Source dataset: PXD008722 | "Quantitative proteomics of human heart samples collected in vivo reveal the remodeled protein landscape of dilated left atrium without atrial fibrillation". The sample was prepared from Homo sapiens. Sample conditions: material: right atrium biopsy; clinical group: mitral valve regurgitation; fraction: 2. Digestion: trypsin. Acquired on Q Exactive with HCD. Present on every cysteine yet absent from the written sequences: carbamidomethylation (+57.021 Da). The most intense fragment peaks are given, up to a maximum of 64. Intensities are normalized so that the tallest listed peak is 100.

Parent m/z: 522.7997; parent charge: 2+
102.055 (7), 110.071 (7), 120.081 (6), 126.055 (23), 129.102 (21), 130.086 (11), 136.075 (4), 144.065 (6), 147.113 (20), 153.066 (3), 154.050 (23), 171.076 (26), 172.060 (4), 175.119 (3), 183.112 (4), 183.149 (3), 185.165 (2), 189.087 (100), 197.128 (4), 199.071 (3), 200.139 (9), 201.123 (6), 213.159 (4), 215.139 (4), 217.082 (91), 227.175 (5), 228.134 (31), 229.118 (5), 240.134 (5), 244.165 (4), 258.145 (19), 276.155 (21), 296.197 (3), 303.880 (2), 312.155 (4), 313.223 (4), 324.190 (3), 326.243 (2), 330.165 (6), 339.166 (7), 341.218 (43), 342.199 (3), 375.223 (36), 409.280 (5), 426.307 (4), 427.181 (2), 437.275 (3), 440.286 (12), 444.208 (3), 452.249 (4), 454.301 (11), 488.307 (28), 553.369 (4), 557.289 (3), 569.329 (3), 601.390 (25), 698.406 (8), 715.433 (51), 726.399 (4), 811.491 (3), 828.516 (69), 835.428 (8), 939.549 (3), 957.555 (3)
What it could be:
* SELNLLVEK	confident, 99%
Elemental formula: C46H81N11O16 | Calculated monoisotopic mass: 1043.5863 Da | Precursor mass error: -1.4 ppm | Matched intensity: 79% | Backbone bonds with an ion: 8 of 8 | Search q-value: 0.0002 | Protein match: Microtubule-actin cross-linking factor 1, isoforms 1/2/3/4/5 (MACF1, Q9UPN3) | Residues: 1133-1141 | Order not shown by the fragments: none
Identified fragments: 147.113 = y1; 276.155 = y2; 375.223 = y3; 488.307 = y4; 601.390 = y5; 715.433 = y6; 828.516 = y7; 957.555 = y8; 217.082 = b2; 330.165 = b3; 444.208 = b4; 557.289 = b5; 129.102 = y1-H2O; 130.086 = y1-NH3; 258.145 = y2-H2O; 698.406 = y6-NH3; 811.491 = y7-NH3; 939.549 = y8-H2O; 199.071 = b2-H2O; 312.155 = b3-H2O; 427.181 = b4-NH3; 189.087 = a2; 185.165 = internal LV-CO; 200.139 = internal LN-CO; 201.123 = internal VE-CO; 213.159 = internal LV; 227.175 = internal LL; 228.134 = internal LN; 229.118 = internal VE; 324.190 = internal LVE-H2O; 326.243 = internal LLV; 341.218 = internal LNL; 342.199 = internal LVE; 440.286 = internal NLLV; 454.301 = internal LNLL; 102.055 = imm E